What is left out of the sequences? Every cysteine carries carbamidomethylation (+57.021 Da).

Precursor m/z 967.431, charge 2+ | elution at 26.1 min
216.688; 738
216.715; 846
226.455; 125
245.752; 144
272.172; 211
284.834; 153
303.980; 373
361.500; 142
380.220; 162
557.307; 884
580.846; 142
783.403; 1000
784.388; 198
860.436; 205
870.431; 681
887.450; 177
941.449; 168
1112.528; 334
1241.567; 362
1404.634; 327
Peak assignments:
| m/z | ion |
|---|---|
| 272.172 | y2 +PR |
| 557.307 | y5 +PTS |
| 783.403 | y7 +PE |
| 870.431 | y8 +S |
| 1112.528 | y10 +NQ |
| 1241.567 | y11 +E |
| 1404.634 | y12 +Y |
Best match: AASDGQYENQSPEPTSPR (strong)
Molecular formula: C79H120N24O33
Monoisotopic mass: 1932.8450 Da
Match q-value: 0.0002
Organism: Bos taurus
Measured neutral mass: 1932.847 Da
Order taken from the database: A1-Q6, N9-Q10, P12-E13, P14-S16, P17-R18

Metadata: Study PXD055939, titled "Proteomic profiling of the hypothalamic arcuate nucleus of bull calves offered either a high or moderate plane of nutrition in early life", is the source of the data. Taxonomy: Bos taurus. Sample conditions: material: hypothalamic arcuate nucleus. Proteolysis: trypsin. Recorded with HCD fragmentation (instrument: Q Exactive HF).